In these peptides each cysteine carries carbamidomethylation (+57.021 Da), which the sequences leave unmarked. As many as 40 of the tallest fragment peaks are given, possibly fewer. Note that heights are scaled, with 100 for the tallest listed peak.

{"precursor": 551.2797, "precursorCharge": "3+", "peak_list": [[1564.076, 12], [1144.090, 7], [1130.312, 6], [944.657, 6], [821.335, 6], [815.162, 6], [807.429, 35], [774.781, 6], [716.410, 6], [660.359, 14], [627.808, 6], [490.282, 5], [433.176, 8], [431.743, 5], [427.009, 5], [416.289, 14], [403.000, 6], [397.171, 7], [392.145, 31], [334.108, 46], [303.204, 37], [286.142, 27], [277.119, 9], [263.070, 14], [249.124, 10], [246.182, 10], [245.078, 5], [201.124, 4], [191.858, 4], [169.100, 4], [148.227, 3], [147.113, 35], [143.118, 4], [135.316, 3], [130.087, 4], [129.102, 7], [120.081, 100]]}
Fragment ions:
- y1, 147.113
- y2, 246.182
- y3, 303.204
- y4, 416.289
- y6, 660.359
- y7, 807.429
- b3, 334.108
- b4, 433.176
- y1-18, 129.102
- y1-17, 130.087
- internal-ED, 245.078
- internal-FE-28, 249.124
- internal-DM(+15.99), 263.070
- internal-FE, 277.119
- internal-DLG, 286.142
- internal-FED, 392.145
- imm F, 120.081
Possible sequences: {"ADM(+15.99)VIEAVFEDLGVK": 0.99}
PTMs: oxidation on M3
Formula: C73H118N16O25S
Backbone bonds with an ion: 8 of 14
Organism: Mus musculus
Stretches of unproven order: A1-M3, I5-V8, E10-D11

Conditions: Organism: Mus musculus. Recorded for this sample: material: heart mitochondria; extract: digitonin, BN-PAGE gel slices. Digest: trypsin. MS instrument: Q Exactive. Note that fragments of known charge are reported as if singly charged.